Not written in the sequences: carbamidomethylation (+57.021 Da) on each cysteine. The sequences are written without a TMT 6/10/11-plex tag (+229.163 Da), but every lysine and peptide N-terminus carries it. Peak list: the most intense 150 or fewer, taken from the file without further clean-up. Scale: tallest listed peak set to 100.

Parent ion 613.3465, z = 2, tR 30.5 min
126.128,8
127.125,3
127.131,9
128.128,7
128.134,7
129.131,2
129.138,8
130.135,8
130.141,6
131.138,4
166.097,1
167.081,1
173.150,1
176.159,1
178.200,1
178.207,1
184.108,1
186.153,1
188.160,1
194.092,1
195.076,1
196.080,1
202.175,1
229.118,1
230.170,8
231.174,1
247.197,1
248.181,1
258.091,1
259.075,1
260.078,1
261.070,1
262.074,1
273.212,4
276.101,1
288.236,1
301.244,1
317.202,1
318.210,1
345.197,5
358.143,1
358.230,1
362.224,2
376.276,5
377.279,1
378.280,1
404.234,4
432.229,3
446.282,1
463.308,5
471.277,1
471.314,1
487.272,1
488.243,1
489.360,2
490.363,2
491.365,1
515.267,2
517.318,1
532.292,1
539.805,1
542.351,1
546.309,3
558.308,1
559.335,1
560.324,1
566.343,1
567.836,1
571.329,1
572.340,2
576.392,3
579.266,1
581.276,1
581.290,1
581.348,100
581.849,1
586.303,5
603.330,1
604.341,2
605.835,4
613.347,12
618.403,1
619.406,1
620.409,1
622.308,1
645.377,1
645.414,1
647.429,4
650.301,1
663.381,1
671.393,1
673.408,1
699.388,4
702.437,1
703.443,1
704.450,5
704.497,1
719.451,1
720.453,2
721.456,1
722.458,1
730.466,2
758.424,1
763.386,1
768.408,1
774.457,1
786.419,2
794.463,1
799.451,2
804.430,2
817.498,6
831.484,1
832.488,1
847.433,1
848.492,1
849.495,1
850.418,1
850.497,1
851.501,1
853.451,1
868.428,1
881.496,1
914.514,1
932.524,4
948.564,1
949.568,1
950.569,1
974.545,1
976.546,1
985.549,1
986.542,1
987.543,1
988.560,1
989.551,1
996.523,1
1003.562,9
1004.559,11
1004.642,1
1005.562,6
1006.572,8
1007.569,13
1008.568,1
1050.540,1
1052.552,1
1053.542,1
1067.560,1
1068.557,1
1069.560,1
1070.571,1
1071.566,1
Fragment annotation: y1 +K = 376.276 | y2 +S = 463.308 | y3 +L = 576.392 | y4 +A = 647.429 | y5 +M[+15.9949] = 794.463 | y6 +S = 881.496 | b1 +D = 345.197 | b2 +S = 432.229 | b3 +M[+15.9949] = 579.266 | b4 +A = 650.301 | b5 +L = 763.386 | b6 +S = 850.418 | y2-17 = 446.282 | y5-64 = 730.466 | y6-64 = 817.498 | b3-64 = 515.267 | b4-64 = 586.303 | b5-64 = 699.388 | b6-64 = 786.419 | a1 = 317.202 | a2 = 404.234 | a4 = 622.308 | precursor-64^2 = 581.348 | precursor-18^2 = 604.341 | precursor^2 = 613.347 | whole tag = 230.170 | reporter = 126.128 | reporter = 127.125 | reporter = 127.131 | reporter = 128.128 | reporter = 128.134 | reporter = 129.131 | reporter = 129.138 | reporter = 130.135 | reporter = 130.141 | reporter = 131.138 | whole tag M+1 = 231.174 | y1 M+1 = 377.279 | y1 M+2 = 378.280 | precursor-64^2 M+1 = 581.849
Peptide call: DSM[+15.9949]ALSK
Confidence in the match: 90%
Could also be: none
Monoisotopic mass: 1224.6790 Da
Precursor mass error: -0.4 ppm
Explained intensity: 64%
Protein: L-serine dehydratase/L-threonine deaminase (Sds, Q8VBT2)
Taxon: Mus musculus
Precursor neutral mass: 1224.678 Da

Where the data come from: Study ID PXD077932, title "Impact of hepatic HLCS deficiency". The biological source of the sample is Mus musculus. Sample conditions: run type: fraction series; material: liver; genotype: Hlcs floxed; time: 24 h fasted; tmt mix: eGFP-injected control and iCre-injected Hlcs liver knockout; fraction: 13. The proteins had been digested by trypsin. Acquisition details: instrument Orbitrap Fusion Lumos, fragmentation HCD.